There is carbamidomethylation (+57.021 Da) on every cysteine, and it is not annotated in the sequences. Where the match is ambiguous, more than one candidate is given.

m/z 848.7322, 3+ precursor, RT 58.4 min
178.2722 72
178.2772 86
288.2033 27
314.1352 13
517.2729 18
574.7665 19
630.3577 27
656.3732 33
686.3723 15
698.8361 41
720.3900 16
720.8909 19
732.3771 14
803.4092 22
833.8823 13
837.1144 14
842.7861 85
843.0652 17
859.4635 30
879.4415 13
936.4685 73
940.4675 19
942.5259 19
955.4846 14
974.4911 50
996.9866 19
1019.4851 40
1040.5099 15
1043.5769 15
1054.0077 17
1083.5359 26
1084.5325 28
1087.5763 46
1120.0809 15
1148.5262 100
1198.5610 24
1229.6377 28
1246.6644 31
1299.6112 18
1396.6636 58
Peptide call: RLGESIM(+15.99)SEEPTDFGFDLDIEK - 90%
Monoisotopic mass: 2543.1738 Da
Precursor error: +0.4 ppm
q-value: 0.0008
Protein: Sister chromatid cohesion protein 1 (MCD1, Q12158)
Protein's organism: Saccharomyces cerevisiae
Fragment annotation:
b10: 1148.5262
y8: 936.4685
y12: 1396.6636
y12²⁺: 698.8361
b9: 1019.4851
b6: 656.3732
b10-CH4SO: 1084.5325
y9: 1083.5359
y10: 1198.5610
b7: 803.4092
b10²⁺: 574.7665
y11: 1299.6112
b9-CH4SO: 955.4846
y6: 732.3771
int. PTD: 314.1352
y7: 879.4415

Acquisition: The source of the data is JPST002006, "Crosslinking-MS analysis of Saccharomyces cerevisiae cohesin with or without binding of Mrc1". Source organism: Saccharomyces cerevisiae. Crosslinking mass spectrometry of purified Saccharomyces cerevisiae cohesin mixed with the replication fork factors Tof1-Csm3 and Chl1, with or without Mrc1, was used to map direct protein contacts between replisome components and cohesin. Crosslinked peptides were enriched by size exclusion chromatography fractionation before LC-MS. The sample: material: purified proteins (cohesin, Tof1-Csm3, Chl1); treatment: with Mrc1; extract: size exclusion chromatography crosslink enrichment; fraction: SEC fraction 7. Proteins were cut into peptides with trypsin. Acquisition instrument: Orbitrap Fusion Lumos.